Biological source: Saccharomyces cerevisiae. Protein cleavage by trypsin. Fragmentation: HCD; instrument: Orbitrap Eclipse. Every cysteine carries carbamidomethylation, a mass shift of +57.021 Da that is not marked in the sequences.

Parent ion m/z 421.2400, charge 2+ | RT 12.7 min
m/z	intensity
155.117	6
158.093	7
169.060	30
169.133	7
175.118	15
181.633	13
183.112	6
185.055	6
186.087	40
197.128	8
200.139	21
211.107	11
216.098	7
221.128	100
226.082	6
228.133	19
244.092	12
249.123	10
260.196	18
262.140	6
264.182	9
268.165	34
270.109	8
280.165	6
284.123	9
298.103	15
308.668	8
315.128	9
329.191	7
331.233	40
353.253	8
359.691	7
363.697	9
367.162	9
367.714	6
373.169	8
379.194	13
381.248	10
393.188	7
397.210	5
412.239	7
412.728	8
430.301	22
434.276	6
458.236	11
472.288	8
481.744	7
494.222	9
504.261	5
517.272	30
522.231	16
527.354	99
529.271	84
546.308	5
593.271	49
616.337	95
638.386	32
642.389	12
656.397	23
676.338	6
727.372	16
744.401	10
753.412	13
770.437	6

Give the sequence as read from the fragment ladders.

The precursor at m/z 421.2400 with charge 2+ has a neutral mass of 840.465 Da.

Stepping through the y ions from the C-terminus, beginning from water plus a proton (19.018):
y2 260.196: +241.178 = a mass that would fit K + L/I
y3 331.233: +71.037 = A
y4 430.301: +99.068 = V
y5 527.354: +97.053 = P
y6 656.397: +129.043 = E
y7 770.437: +114.040 = N
Interval from the last y ion to the full peptide (MH+): 71.04 = A

The b ions, taken from the N-terminus, build up from a proton (1.007):
b2 186.087: +185.080 = a mass that would fit A + N, or G + Q
b3 315.128: +129.041 = E

The steps fix ANEPVA[241.178 Da], where a mass stands for residues that they leave open.

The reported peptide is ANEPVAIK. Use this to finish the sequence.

241.178: IK, 241.179 by calculation
Its calculated mass is 840.471 Da, and the precursor gives 840.465.

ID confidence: 99%
Matched peaks: 158.093 = a2, 169.060 = b2-NH3, 186.087 = b2, 260.196 = y2, 264.182 = y5++, 268.165 = internal PVA, 298.103 = b3-NH3, 315.128 = b3, 331.233 = y3, 381.248 = internal PVAI, 397.210 = internal EPVA, 412.239 = p-H2O++, 412.728 = p-NH3++, 430.301 = y4, 494.222 = b5-NH3, 527.354 = y5, 638.386 = y6-H2O, 656.397 = y6, 753.412 = y7-NH3, 770.437 = y7